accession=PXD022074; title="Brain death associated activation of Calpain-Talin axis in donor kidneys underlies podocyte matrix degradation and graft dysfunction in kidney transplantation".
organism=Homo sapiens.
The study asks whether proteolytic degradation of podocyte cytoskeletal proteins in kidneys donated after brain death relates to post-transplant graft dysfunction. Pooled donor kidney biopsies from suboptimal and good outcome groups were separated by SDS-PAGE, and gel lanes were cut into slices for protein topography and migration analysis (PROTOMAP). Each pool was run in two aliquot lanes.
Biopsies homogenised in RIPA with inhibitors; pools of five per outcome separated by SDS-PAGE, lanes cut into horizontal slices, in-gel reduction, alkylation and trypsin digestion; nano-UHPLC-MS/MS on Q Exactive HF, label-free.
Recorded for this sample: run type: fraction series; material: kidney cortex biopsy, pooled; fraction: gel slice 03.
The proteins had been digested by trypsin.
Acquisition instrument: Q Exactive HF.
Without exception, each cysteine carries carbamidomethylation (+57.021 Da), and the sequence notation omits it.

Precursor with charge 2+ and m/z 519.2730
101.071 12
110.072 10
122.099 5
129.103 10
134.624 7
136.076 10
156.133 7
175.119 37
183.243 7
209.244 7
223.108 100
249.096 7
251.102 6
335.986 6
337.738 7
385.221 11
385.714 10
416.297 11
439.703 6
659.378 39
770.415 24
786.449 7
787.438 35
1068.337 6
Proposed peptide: SYQNEIKR
Confidence: 98%
Runners-up: none
Elemental formula: C44H72N14O15 | Theoretical neutral mass: 1036.5302 Da | Precursor error: +1.2 ppm | Bonds covered: 4 of 7 | Protein match: Nesprin-2 (SYNE2, Q8WXH0) | Organism: Homo sapiens | Observed mass: 1036.531 Da | Order taken from the database: S1-Y2, N4-E5, I6-K7
Marked peaks:
  223.108 a2
  659.378 y5
  175.119 y1
  787.438 y6
  770.415 y6-NH3
  101.071 immonium Q
  416.297 y3
  385.221 y6-H2O++
  385.714 y6-NH3++
  136.076 immonium Y
  251.102 b2